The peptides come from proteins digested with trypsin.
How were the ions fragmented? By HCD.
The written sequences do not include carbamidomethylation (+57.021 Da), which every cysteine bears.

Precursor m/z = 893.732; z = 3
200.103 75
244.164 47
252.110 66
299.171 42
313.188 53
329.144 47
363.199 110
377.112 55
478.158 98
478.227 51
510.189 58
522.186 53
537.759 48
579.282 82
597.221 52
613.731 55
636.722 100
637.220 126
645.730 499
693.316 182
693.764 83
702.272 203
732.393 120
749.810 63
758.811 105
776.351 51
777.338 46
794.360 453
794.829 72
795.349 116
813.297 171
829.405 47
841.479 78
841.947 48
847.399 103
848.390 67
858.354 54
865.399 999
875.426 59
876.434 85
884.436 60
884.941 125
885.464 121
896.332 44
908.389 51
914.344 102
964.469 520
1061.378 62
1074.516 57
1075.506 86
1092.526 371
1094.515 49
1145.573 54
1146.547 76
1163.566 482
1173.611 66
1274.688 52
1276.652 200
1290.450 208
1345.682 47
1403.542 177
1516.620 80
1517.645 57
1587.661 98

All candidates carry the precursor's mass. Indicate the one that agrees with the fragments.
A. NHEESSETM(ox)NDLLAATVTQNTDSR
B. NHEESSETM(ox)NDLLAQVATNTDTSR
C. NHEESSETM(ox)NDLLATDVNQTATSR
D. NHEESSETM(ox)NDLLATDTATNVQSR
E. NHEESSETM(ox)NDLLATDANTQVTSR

Choice B, NHEESSETM(ox)NDLLAQVATNTDTSR. Matched b and y ions stand at 17 for A, 24 for B, 17 for C, 16 for D and 17 for E.

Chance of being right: 0.99
Peak annotations: 865.399 y_8, 964.469 y_9, 645.730 b_11 2+, 1163.566 y_11, 794.360 y_7, 1092.526 y_10, 1290.450 b_11, 702.272 b_12 2+, 1276.652 y_12, 693.316 y_6, 1403.542 b_12, 813.297 b_7, 637.220 b_11-NH3 2+, 363.199 y_3, 758.811 b_13 2+, 847.399 y_8-H2O, 914.344 b_8, 636.722 b_11-H2O 2+, 1587.661 b_14, 478.158 int. TM(ox)ND, 1075.506 y_10-NH3, 693.764 b_12-NH3 2+, 579.282 y_5, 1516.620 b_13, 1146.547 y_11-NH3, 200.103 int. AQ, 848.390 y_8-NH3, 252.110 b_2, 749.810 b_13-H2O 2+, 1061.378 b_9, 510.189 b_4, 1074.516 y_10-H2O, 377.112 int. M(ox)ND, 1145.573 y_11-H2O, 858.354 b_15 2+, 313.188 int. LAQ, 522.186 b_9-H2O 2+, 597.221 b_5, 478.227 y_4, 776.351 y_7-H2O, 537.759 y_10-H2O 2+, 777.338 y_7-NH3, 896.332 b_8-H2O, 299.171 int. AQV